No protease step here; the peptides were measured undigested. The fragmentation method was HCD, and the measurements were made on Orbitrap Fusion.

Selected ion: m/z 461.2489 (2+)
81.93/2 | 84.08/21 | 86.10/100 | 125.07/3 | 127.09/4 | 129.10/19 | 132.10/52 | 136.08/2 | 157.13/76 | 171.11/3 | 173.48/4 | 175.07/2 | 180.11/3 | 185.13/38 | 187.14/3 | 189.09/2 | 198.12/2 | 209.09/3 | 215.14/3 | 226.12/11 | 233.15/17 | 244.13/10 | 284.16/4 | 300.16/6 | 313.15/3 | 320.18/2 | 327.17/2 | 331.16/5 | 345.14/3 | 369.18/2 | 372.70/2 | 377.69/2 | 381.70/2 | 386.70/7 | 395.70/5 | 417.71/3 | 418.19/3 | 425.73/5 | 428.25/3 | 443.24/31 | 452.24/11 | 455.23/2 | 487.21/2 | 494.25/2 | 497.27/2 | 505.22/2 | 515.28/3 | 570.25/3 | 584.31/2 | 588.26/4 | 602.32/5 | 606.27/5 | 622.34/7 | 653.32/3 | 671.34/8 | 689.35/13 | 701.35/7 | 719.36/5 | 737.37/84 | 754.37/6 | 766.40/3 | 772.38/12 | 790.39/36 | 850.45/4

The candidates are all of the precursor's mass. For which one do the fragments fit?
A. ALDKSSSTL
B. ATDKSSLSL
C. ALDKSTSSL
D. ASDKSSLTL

A, peptide ALDKSSSTL. Tally of matched b and y ions: 16 for A, 5 for B, 12 for C and 7 for D.

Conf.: 99%
Fragment annotation:
imm K-NH3: 84.08
imm L/I: 86.10
y1: 132.10
a2: 157.13
int. SS: 175.07
b2: 185.13
int. ST: 189.09
y2-H2O: 215.14
y2: 233.15
int. DK: 244.13
b3: 300.16
int. DKS-H2O: 313.15
y3: 320.18
int. DKS: 331.16
b8-H2O²⁺: 386.70
b8²⁺: 395.70
int. DKSS: 418.19
y8²⁺: 425.73
b4: 428.25
parent-H2O²⁺: 452.24
y5: 494.25
b5-H2O: 497.27
b5: 515.28
b6-H2O: 584.31
b6: 602.32
y6: 622.34
b7-H2O: 671.34
b7: 689.35
y7-H2O: 719.36
y7: 737.37
b8-H2O: 772.38
b8: 790.39
y8: 850.45